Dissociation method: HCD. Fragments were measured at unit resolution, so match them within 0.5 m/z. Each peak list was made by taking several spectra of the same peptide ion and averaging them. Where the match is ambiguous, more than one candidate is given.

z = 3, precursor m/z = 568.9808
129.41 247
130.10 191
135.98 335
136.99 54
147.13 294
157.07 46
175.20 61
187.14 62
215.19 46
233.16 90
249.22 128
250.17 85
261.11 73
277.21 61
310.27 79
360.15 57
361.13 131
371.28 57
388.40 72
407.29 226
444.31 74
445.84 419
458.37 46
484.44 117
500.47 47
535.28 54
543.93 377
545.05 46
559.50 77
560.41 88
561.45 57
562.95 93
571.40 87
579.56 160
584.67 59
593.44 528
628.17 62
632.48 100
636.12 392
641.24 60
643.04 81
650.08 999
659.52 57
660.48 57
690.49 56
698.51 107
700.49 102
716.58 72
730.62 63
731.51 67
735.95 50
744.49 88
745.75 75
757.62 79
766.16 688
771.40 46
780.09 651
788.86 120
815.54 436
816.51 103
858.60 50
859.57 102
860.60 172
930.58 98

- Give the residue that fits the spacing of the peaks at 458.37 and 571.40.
  A difference of 113.03 is observed; it matches leucine or isoleucine (L/I), residue mass 113.08.

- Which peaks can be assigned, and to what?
  m/z 135.98: immonium Y
m/z 147.13: y(1)
m/z 310.27: y(2)
m/z 371.28: b(3)
m/z 388.40: y(6)^2
m/z 407.29: y(3)
m/z 445.84: y(7)^2
m/z 458.37: b(4)
m/z 543.93: b(9)^2
m/z 571.40: b(5)
m/z 593.44: b(10)^2
m/z 650.08: b(11)^2
m/z 698.51: b(12)^2
m/z 700.49: b(6)
m/z 757.62: y(6)-H2O
m/z 766.16: y(13)-H2O^2
m/z 780.09: b(13)^2
m/z 815.54: b(7)
m/z 816.51: b(7) iso1
m/z 930.58: b(8)

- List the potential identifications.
    RTLSLEDDRVIPYK (confidence 99%)

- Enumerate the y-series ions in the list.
  y1, y2, y3, y6 and y7.

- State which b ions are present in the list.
  b3, b4, b5, b6, b7, b8, b9, b10, b11, b12 and b13.

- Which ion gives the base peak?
  Ion b(11)^2 is the peak at m/z 650.08: the first 11 residues (RTLSLEDDRVI), charge 2+.